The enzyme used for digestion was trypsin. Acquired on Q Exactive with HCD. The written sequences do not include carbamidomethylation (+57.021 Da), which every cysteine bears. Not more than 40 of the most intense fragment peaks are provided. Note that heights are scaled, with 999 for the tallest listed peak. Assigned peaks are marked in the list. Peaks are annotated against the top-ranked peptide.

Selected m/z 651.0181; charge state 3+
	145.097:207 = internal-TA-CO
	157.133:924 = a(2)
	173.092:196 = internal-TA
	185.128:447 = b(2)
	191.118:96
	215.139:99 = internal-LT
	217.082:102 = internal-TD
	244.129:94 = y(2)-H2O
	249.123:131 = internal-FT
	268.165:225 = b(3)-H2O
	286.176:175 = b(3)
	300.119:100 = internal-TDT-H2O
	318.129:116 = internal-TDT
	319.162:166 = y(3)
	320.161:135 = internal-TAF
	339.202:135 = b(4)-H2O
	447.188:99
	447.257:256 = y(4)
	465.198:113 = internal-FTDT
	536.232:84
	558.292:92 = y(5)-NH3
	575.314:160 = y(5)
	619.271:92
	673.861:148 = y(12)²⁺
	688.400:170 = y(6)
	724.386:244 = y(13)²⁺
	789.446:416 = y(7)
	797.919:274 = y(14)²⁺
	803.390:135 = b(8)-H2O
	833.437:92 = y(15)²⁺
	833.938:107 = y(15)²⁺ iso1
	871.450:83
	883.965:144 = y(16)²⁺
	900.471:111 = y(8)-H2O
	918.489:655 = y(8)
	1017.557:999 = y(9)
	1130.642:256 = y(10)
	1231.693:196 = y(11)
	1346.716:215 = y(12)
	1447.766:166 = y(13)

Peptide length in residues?
Length: 18 residues.

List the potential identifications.
ALTAFTDTIVETLQKGDK
Confidence: near certain

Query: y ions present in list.
y3, y4, y5, y6, y7, y8, y9, y10, y11, y12, y13, y14, y15 and y16.

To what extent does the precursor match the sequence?
m/z (calc) = 651.0176; error = +0.8 ppm.

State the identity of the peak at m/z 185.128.
At m/z 185.128: b(2), corresponding to the first 2 residues (AL), charge 1+.